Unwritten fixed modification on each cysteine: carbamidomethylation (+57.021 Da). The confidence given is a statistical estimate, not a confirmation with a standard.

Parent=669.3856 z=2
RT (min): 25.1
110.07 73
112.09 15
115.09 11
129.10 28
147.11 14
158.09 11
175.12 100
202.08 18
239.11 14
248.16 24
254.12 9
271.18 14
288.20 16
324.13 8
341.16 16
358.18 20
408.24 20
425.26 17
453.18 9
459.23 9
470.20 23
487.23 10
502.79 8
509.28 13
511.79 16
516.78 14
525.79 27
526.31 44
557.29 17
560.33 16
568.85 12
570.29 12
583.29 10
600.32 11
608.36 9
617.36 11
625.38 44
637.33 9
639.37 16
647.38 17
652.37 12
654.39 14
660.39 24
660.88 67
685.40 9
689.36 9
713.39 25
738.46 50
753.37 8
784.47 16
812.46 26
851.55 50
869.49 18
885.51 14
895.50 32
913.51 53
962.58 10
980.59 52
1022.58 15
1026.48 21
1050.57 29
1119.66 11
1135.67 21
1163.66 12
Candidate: SNRELLVTHIR (confidence 99%)
Error: -0.7 ppm
Explained intensity: 76%
Order not fixed by the main ion series: S1-N2
Interpreted peaks: immonium H = 110.07, immonium R-NH3 = 112.09, y1-NH3 = 158.09, y1 = 175.12, b2 = 202.08, int. TH = 239.11, y2-NH3 = 271.18, y2 = 288.20, b3-NH3 = 341.16, b3 = 358.18, y3-NH3 = 408.24, y3 = 425.26, a4 = 459.23, b4-NH3 = 470.20, b4 = 487.23, y4-NH3 = 509.28, b9-H2O^2+ = 516.78, b9^2+ = 525.79, y4 = 526.31, y9-NH3^2+ = 560.33, y9^2+ = 568.85, b5-NH3 = 583.29, b5 = 600.32, y10-NH3^2+ = 617.36, y5 = 625.38, parent-H2O^2+ = 660.39, parent-NH3^2+ = 660.88, a6 = 685.40, b6 = 713.39, y6 = 738.46, a7 = 784.47, b7 = 812.46, y7 = 851.55, a8 = 885.51, b8-H2O = 895.50, b8 = 913.51, y8-H2O = 962.58, y8 = 980.59, b9 = 1050.57, y9-NH3 = 1119.66, b10 = 1163.66

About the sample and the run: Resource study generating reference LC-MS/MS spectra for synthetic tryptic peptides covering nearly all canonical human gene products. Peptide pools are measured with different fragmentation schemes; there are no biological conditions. Fragmentation method: HCD. These are synthetic peptides, not a digest.